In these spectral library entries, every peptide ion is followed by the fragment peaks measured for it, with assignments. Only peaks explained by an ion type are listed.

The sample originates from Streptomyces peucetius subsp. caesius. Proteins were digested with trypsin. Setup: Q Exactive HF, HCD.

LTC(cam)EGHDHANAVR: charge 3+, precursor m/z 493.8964
110.072/56 = immonium H|133.043/33 = immonium C(cam)|175.119/59 = y1|187.145/76 = a2|215.138/33 = b2|262.086/31 = int TC(cam)|488.740/63 = y9^2+|530.304/54 = y5|
624.761/34 = y11-NH3^2+|633.274/69 = y11^2+|667.363/100 = y6|683.801/70 = y12^2+|782.388/87 = y7
How sure: near certain

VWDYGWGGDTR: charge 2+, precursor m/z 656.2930
112.087/5 = immonium R-NH3|136.076/11 = immonium Y|157.110/4 = y1-H2O|158.092/7 = y1-NH3|159.092/41 = immonium W|175.119/26 = y1|258.160/39 = a2|259.139/5 = y2-NH3|
276.167/100 = y2|286.155/23 = b2|336.120/3 = int DYG|401.182/17 = b3|505.237/26 = y5|691.318/14 = y6|748.338/40 = y7|911.401/49 = y8|
1008.426/3 = y9-H2O|1009.397/4 = y9-NH3|1026.428/55 = y9|1212.516/3 = y10
How sure: near certain

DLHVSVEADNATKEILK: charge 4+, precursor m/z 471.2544
130.087/54 = y1-NH3|147.113/70 = y1|155.082/27 = int AT-H2O|159.078/15 = int AD-CO|169.097/19 = int VS-H2O|173.093/10 = int AT|187.072/14 = int AD|187.108/17 = int VS|
201.123/33 = a2|215.139/15 = int EI-CO|230.151/9 = int TK|237.135/20 = int HV|242.186/12 = y2-H2O|243.135/13 = int EI|251.151/15 = int LH|260.197/40 = y2|
301.115/16 = int ADN|306.156/17 = int HVS-H2O|324.168/11 = int HVS|348.168/31 = b3-H2O|366.178/100 = b3|373.280/14 = y3|447.234/14 = b4-H2O|450.266/14 = y8-NH3^2+|
458.778/16 = y8^2+|465.246/67 = b4|516.291/15 = y9^2+|534.267/72 = b5-H2O|551.808/28 = y10^2+|552.278/73 = b5|607.329/22 = y11-H2O^2+|616.330/25 = y11^2+|
630.419/15 = y5|633.330/38 = b6-H2O|651.344/13 = b6|731.465/38 = y6|802.501/23 = y7|916.550/17 = y8|1031.566/13 = y9
How sure: near certain